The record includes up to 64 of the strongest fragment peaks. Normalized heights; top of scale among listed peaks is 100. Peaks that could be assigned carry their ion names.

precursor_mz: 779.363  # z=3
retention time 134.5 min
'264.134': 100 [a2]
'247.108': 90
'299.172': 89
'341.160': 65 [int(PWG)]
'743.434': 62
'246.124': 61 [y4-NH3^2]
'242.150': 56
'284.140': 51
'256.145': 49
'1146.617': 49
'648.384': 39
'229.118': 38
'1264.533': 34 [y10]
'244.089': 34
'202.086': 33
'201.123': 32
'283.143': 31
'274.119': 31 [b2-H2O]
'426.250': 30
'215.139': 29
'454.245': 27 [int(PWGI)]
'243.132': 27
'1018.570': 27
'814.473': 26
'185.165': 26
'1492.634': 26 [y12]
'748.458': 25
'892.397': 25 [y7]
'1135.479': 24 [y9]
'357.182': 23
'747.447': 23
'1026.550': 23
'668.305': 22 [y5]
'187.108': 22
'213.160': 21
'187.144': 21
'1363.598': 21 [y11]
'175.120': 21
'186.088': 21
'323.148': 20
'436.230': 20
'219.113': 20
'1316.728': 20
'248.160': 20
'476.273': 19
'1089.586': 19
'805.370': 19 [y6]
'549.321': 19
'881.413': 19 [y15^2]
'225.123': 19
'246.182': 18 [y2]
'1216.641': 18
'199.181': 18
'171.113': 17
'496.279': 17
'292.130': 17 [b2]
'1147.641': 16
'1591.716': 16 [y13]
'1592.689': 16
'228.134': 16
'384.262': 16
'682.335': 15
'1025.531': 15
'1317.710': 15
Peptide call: QYPWGIVEVENESHC(cam)DFVK 0.99
PTMs: carbamidomethylation on C15
Molecular formula: C105H150N26O33S
Monoisotopic mass: 2335.0579 Da
Matched intensity: 28%
Protein's organism: Caenorhabditis elegans
Residues the ladder does not order: Q1-Y2, P3-W4, G5-I6, N11-E12, C15-F17, V18-K19
Further peaks fit a co-eluting peptide: IQGIGAGFAPAVLDTK, charge 2, m/z 779.44; its peaks: 242.150: b2; 248.160: y2; 299.172: b3; 476.273: y4; 743.434: y7; 814.473: y8; 1146.617: y12; 1316.728: y14

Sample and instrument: Species in the dataset: Caenorhabditis elegans and Homo sapiens. Protease used: trypsin. Fragmentation: HCD; instrument: Q Exactive HF.